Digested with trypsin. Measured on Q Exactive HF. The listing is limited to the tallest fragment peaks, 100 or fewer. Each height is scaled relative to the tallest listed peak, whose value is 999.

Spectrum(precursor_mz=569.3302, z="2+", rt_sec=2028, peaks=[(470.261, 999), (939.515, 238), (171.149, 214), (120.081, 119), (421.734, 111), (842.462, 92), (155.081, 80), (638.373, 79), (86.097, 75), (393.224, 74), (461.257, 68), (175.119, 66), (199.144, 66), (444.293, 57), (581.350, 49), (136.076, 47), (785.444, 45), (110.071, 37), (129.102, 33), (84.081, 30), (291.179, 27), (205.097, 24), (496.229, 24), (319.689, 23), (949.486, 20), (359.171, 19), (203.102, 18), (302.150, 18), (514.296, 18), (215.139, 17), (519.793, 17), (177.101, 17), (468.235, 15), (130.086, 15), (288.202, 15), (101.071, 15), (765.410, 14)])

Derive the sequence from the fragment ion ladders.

With m/z 569.3302 and charge 2+, the precursor has a neutral mass of 1136.646 Da.

y series, read from the C-terminus, beginning at water plus a proton (19.018):
y1 175.119: +156.101 = R
y2 288.202: +113.083 = L/I
y? 444.293: +156.091 = tentatively R, or G + V, order unknown
y? 581.350: +137.057 = H
y? 638.373: +57.023 = G
y? 785.444: +147.071 = F
y? 842.462: +57.018 = G
y? 939.515: +97.053 = P
Delta (MH+ - last y): 198.14 = a gap consistent with V + V

So far the sequence reads [198.14 Da]PGFGH[156.091 Da]LR, with masses in place of the unread parts. L is written for L/I.

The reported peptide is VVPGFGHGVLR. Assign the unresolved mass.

198.14 = VV (calculated 198.137)
156.091 = GV (calculated 156.090)
Calculated mass 1136.645 Da; observed 1136.646 Da.

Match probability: 99%
Peak labels: 86.097 immonium L/I, 110.071 immonium H, 120.081 immonium F, 155.081 internal PG, 171.149 a2, 175.119 y1, 177.101 internal GF-CO, 199.144 b2, 205.097 internal GF, 288.202 y2, 291.179 y5²⁺, 302.150 internal PGF, 319.689 y6²⁺, 359.171 internal PGFG, 393.224 y7²⁺, 421.734 y8²⁺, 444.293 y4, 470.261 y9²⁺, 496.229 internal PGFGH, 519.793 y10²⁺, 581.350 y5, 638.373 y6, 785.444 y7, 842.462 y8, 939.515 y9